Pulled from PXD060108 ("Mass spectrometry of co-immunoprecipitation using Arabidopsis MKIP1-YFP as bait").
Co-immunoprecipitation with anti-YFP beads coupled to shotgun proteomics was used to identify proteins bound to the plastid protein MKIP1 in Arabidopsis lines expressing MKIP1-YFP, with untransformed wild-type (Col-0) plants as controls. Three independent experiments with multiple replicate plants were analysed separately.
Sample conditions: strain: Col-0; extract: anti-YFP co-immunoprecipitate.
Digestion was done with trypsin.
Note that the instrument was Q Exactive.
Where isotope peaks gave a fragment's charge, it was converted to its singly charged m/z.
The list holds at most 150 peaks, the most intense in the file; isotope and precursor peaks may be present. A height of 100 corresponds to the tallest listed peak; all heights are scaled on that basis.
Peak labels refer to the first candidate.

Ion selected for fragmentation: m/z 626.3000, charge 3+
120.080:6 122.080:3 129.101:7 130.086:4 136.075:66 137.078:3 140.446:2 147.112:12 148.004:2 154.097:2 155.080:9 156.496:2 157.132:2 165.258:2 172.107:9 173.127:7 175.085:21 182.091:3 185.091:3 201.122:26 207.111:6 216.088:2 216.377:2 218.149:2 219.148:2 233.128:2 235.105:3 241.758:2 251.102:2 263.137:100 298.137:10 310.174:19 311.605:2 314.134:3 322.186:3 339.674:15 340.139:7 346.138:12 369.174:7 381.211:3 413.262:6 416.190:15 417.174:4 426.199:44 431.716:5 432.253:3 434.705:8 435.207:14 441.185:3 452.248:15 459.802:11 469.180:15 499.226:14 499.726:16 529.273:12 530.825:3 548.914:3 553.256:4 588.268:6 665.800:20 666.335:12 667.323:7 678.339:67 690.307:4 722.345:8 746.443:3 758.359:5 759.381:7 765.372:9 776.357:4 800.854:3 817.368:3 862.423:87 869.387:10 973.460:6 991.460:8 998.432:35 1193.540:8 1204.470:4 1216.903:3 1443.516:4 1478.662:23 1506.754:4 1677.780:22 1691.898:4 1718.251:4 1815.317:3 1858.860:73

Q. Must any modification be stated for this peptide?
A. Yes, the peptide has oxidation on W7.

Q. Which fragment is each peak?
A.
y1	147.112
y2	310.174
y3	381.211
y4	452.248
y6	678.339
y6 2+	339.674
y7	765.372
y8	862.423
y8 2+	431.716
y9	991.460
y10	1193.540
y11 2+	665.800
y12 2+	722.345
y14	1677.780
y1-H2O	129.101
y1-NH3	130.086
y9-H2O	973.460
y10-H2O 2+	588.268
b2-H2O	182.091
b3-NH3	346.138
b4-H2O	416.190
b4-NH3	417.174
b5-H2O	529.273
b6-H2O	666.335
b7-NH3	869.387
b7-H2O 2+	434.705
b8-NH3	998.432
b8-H2O 2+	499.226
b13-H2O	1478.662
a2	172.107
PS internal	185.091
AY-CO internal	207.111
AY internal	235.105
PEA internal	298.137
EPS internal	314.134
AIH internal	322.186
HW[Oxidation] internal	340.139
PEAA internal	369.174
HW[Oxidation]E internal	469.180
PSPEAA internal	553.256
imm. Y	136.075
imm. Y isotope	137.078
b8-H2O 2+ isotope	499.726

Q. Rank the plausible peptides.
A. QAYAIHW[Oxidation]EPSPEAAYK
ID confidence: 0.90

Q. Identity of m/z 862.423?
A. Ion y8 is the peak at m/z 862.423: the last 8 residues (PSPEAAYK), charge 1+.